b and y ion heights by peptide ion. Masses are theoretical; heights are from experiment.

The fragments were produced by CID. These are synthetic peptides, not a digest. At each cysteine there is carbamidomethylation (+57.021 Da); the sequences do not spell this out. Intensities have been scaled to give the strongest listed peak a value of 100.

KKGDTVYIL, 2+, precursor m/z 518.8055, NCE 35
<pre>
215.126 ... 1 b4^2
245.186 ... 10 y2
257.197 ... 1 b2
314.219 ... 1 b3
315.184 ... 1 b6^2
396.716 ... 11 b7^2
408.249 ... 3 y3
429.246 ... 3 b4
453.258 ... 100 b8^2
454.758 ... 2 y8^2
507.318 ... 1 y4
530.293 ... 2 b5
608.365 ... 1 y5
629.362 ... 20 b6
723.392 ... 1 y6
780.414 ... 1 y7
792.425 ... 35 b7
905.509 ... 15 b8
908.509 ... 2 y8
</pre>

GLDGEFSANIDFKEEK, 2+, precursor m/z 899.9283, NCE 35
<pre>
276.155 ... 5 y2
286.140 ... 1 b3
343.161 ... 1 b4
405.198 ... 9 y3
472.204 ... 6 b5
533.293 ... 18 y4
547.280 ... 1 y9^2
590.796 ... 3 y10^2
619.272 ... 7 b6
664.330 ... 25 y11^2
680.361 ... 64 y5
697.833 ... 1 b13^2
706.304 ... 5 b7
728.851 ... 4 y12^2
757.362 ... 100 y13^2
762.354 ... 3 b14^2
777.341 ... 13 b8
795.388 ... 59 y6
814.876 ... 48 y14^2
826.876 ... 6 b15^2
871.418 ... 17 y15^2
891.384 ... 17 b9
908.472 ... 15 y7
1004.468 ... 21 b10
1022.515 ... 53 y8
1093.552 ... 51 y9
1119.495 ... 24 b11
1180.584 ... 88 y10
1266.564 ... 10 b12
1327.653 ... 72 y11
1394.659 ... 8 b13
1456.695 ... 4 y12
1513.717 ... 3 y13
1523.701 ... 22 b14
1628.744 ... 2 y14
1652.744 ... 15 b15
</pre>

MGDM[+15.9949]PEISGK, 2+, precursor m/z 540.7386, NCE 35
<pre>
189.069 ... 3 b2
204.134 ... 4 y2
267.150 ... 1 y5^2
291.166 ... 25 y3
304.096 ... 15 b3
315.676 ... 1 y6^2
389.194 ... 6 y7^2
404.250 ... 10 y4
446.708 ... 13 y8^2
451.132 ... 35 b4
475.218 ... 15 y9^2
533.293 ... 6 y5
548.184 ... 1 b5
630.346 ... 100 y6
677.227 ... 8 b6
777.381 ... 20 y7
790.311 ... 15 b7
877.343 ... 5 b8
892.408 ... 13 y8
934.365 ... 5 b9
949.430 ... 36 y9
</pre>

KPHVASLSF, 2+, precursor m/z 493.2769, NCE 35
<pre>
166.086 ... 43 y1
226.155 ... 57 b2
253.118 ... 43 y2
267.163 ... 5 b5^2
363.214 ... 9 b3
366.202 ... 4 y3
367.221 ... 8 b7^2
410.737 ... 100 b8^2
429.229 ... 2 y8^2
453.234 ... 10 y4
462.282 ... 17 b4
524.271 ... 8 y5
533.319 ... 11 b5
620.352 ... 9 b6
623.340 ... 7 y6
733.436 ... 58 b7
760.399 ... 71 y7
820.468 ... 76 b8
857.452 ... 40 y8
</pre>

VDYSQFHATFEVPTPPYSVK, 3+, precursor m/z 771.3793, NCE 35
<pre>
215.103 ... 1 b2
246.181 ... 1 y2
297.168 ... 1 y5^2
345.695 ... 4 y6^2
378.166 ... 1 b3
396.219 ... 1 y7^2
439.196 ... 1 b7^2
444.745 ... 41 y8^2
465.198 ... 1 b4
474.714 ... 1 b8^2
494.279 ... 8 y9^2
496.277 ... 1 y4
525.238 ... 20 b9^2
593.257 ... 4 b5
593.329 ... 4 y5
632.335 ... 7 y11^2
663.293 ... 43 b11^2
682.858 ... 2 y12^2
690.382 ... 21 y6
712.828 ... 97 b12^2
718.377 ... 2 y13^2
740.325 ... 2 b6
761.354 ... 3 b13^2
786.906 ... 1 y14^2
791.430 ... 5 y7
811.878 ... 4 b14^2
877.384 ... 1 b7
888.483 ... 100 y8
924.470 ... 1 y16^2
948.421 ... 2 b8
987.551 ... 3 y9
1033.978 ... 1 b18^2
1049.469 ... 5 b9
1049.518 ... 5 y18^2
1083.513 ... 3 b19^2
1107.031 ... 1 y19^2
1116.594 ... 2 y10
1196.537 ... 1 b10
1325.580 ... 7 b11
1424.648 ... 17 b12
</pre>

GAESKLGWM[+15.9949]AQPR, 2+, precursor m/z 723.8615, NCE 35
<pre>
258.108 ... 1 b3
272.172 ... 19 y2
322.174 ... 1 b7^2
345.140 ... 12 b4
400.230 ... 6 y3
415.214 ... 1 b8^2
431.205 ... 1 y7^2
471.267 ... 13 y4
473.235 ... 11 b5
487.747 ... 1 y8^2
524.250 ... 1 b10^2
551.795 ... 9 y9^2
586.320 ... 46 b6
588.279 ... 1 b11^2
595.311 ... 54 y10^2
618.303 ... 20 y5
636.806 ... 1 b12^2
643.341 ... 12 b7
659.832 ... 10 y11^2
695.351 ... 4 y12^2
804.382 ... 21 y6
829.420 ... 14 b8
861.404 ... 100 y7
974.488 ... 76 y8
976.456 ... 8 b9
1047.493 ... 6 b10
1102.583 ... 6 y9
1175.551 ... 29 b11
1189.615 ... 3 y10
1272.604 ... 1 b12
1318.657 ... 1 y11
</pre>

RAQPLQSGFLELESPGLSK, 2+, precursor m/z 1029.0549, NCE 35
<pre>
347.229 ... 3 y3
356.204 ... 9 b3
404.250 ... 3 y4
453.257 ... 1 b4
493.264 ... 1 b9^2
501.303 ... 46 y5
549.806 ... 1 b10^2
566.341 ... 5 b5
588.335 ... 43 y6
610.332 ... 1 y11^2
614.328 ... 5 b11^2
638.843 ... 2 y12^2
670.870 ... 3 b12^2
682.359 ... 2 y13^2
694.399 ... 15 b6
717.378 ... 13 y7
735.391 ... 5 b13^2
778.907 ... 4 b14^2
781.432 ... 12 b7
802.930 ... 5 y15^2
827.433 ... 4 b15^2
830.462 ... 27 y8
838.453 ... 9 b8
851.457 ... 2 y16^2
855.944 ... 9 b16^2
912.486 ... 12 b17^2
915.486 ... 5 y17^2
951.004 ... 4 y18^2
956.002 ... 21 b18^2
959.504 ... 15 y9
985.521 ... 32 b9
1072.589 ... 10 y10
1098.605 ... 24 b10
1219.657 ... 3 y11
1227.648 ... 53 b11
1276.678 ... 4 y12
1340.732 ... 31 b12
1363.710 ... 10 y13
1469.775 ... 100 b13
1491.769 ... 3 y14
1556.807 ... 89 b14
1604.853 ... 1 y15
1653.859 ... 1 b15
1701.906 ... 9 y16
1710.881 ... 5 b16
1823.965 ... 12 b17
1829.964 ... 1 y17
1901.001 ... 1 y18
1910.997 ... 2 b18
</pre>

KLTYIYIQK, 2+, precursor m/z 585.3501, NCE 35
<pre>
242.186 ... 14 b2
253.652 ... 1 b4^2
275.171 ... 6 y2
276.163 ... 1 y4^2
310.194 ... 1 b5^2
332.705 ... 1 y5^2
343.234 ... 4 b3
388.255 ... 8 y3
391.726 ... 1 b6^2
414.237 ... 1 y6^2
448.268 ... 1 b7^2
464.761 ... 1 y7^2
506.297 ... 5 b4
512.297 ... 5 b8^2
521.303 ... 1 y8^2
551.319 ... 28 y4
619.381 ... 15 b5
664.403 ... 21 y5
782.445 ... 15 b6
827.466 ... 30 y6
895.529 ... 20 b7
928.514 ... 100 y7
1023.587 ... 24 b8
1041.598 ... 68 y8
</pre>

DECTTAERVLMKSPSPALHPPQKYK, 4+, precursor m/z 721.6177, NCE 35
<pre>
245.077 ... 8 b2
254.150 ... 1 y6^3
310.176 ... 6 y2
332.195 ... 1 y5^2
337.531 ... 2 y8^3
361.210 ... 1 y9^3
380.721 ... 21 y6^2
405.107 ... 8 b3
422.572 ... 1 y11^3
438.271 ... 4 y3
449.251 ... 8 y7^2
454.922 ... 1 y12^3
478.895 ... 1 b12^3
482.195 ... 8 b8^2
483.933 ... 2 y13^3
506.155 ... 4 b4
507.906 ... 5 b13^3
531.730 ... 10 b9^2
540.257 ... 3 b14^3
541.311 ... 4 y9^2
566.330 ... 5 y4
569.268 ... 4 b15^3
570.312 ... 9 y15^3
588.272 ... 12 b10^2
589.838 ... 16 y10^2
601.619 ... 4 b16^3
607.203 ... 8 b5
608.006 ... 9 y16^3
625.298 ... 9 b17^3
633.354 ... 18 y11^2
641.029 ... 10 y17^3
663.382 ... 26 y5
678.240 ... 17 b6
681.880 ... 46 y12^2
693.063 ... 67 y18^3
708.679 ... 48 b19^3
725.396 ... 7 y13^2
736.077 ... 11 y19^3
741.030 ... 3 b20^3
759.756 ... 21 y20^3
760.435 ... 100 y6
761.355 ... 69 b13^2
773.380 ... 8 b21^3
789.444 ... 12 y14^2
793.439 ... 26 y21^3
807.283 ... 17 b7
809.882 ... 16 b14^2
854.964 ... 32 y15^2
880.465 ... 56 y23^3
897.494 ... 14 y7
901.924 ... 8 b16^2
911.506 ... 13 y16^2
923.479 ... 7 y24^3
937.443 ... 19 b17^2
961.040 ... 9 y17^2
963.384 ... 5 b8
993.985 ... 35 b18^2
1010.578 ... 3 y8
1062.452 ... 53 b9
1062.514 ... 53 b19^2
1081.615 ... 1 y9
1103.612 ... 1 y19^2
1139.130 ... 1 y20^2
1159.567 ... 1 b21^2
1175.536 ... 18 b10
1178.668 ... 2 y10
1189.654 ... 1 y21^2
1223.596 ... 1 b22^2
1265.700 ... 1 y11
1306.577 ... 18 b11
1362.753 ... 1 y12
1434.672 ... 3 b12
1521.704 ... 1 b13
1618.756 ... 1 b14
1705.788 ... 1 b15
</pre>

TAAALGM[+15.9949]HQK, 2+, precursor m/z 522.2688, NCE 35
<pre>
173.092 ... 7 b2
244.129 ... 20 b3
275.171 ... 24 y2
308.647 ... 6 y5^2
315.166 ... 24 b4
365.189 ... 28 y6^2
385.187 ... 8 b8^2
400.708 ... 31 y7^2
412.230 ... 25 y3
428.250 ... 42 b5
436.226 ... 100 y8^2
449.216 ... 15 b9^2
471.745 ... 35 y9^2
559.266 ... 27 y4
616.287 ... 82 y5
632.307 ... 19 b7
729.371 ... 48 y6
769.366 ... 28 b8
800.408 ... 14 y7
871.445 ... 44 y8
897.425 ... 18 b9
</pre>

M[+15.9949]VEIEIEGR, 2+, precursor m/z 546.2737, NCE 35
<pre>
175.119 ... 2 y1
232.140 ... 12 y2
247.111 ... 40 b2
302.158 ... 1 y5^2
361.183 ... 22 y3
376.154 ... 39 b3
423.222 ... 1 y7^2
474.267 ... 30 y4
489.238 ... 24 b4
603.310 ... 53 y5
618.280 ... 14 b5
716.394 ... 60 y6
731.364 ... 10 b6
845.436 ... 100 y7
860.407 ... 11 b7
917.428 ... 2 b8
944.505 ... 4 y8
</pre>

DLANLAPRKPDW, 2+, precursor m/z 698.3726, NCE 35
<pre>
205.097 ... 1 y1
229.118 ... 6 b2
300.155 ... 6 b3
320.124 ... 2 y2
399.716 ... 1 y6^2
414.198 ... 10 b4
417.177 ... 12 y3
426.240 ... 1 b8^2
435.235 ... 2 y7^2
490.288 ... 1 b9^2
491.777 ... 4 y8^2
527.282 ... 18 b5
538.814 ... 6 b10^2
545.272 ... 4 y4
548.799 ... 19 y9^2
584.317 ... 31 y10^2
596.328 ... 76 b11^2
598.320 ... 12 b6
640.859 ... 42 y11^2
701.373 ... 1 y5
798.426 ... 100 y6
851.473 ... 7 b8
869.463 ... 62 y7
979.568 ... 28 b9
982.547 ... 18 y8
1076.621 ... 1 b10
1096.590 ... 11 y9
1167.627 ... 4 y10
1191.648 ... 1 b11
</pre>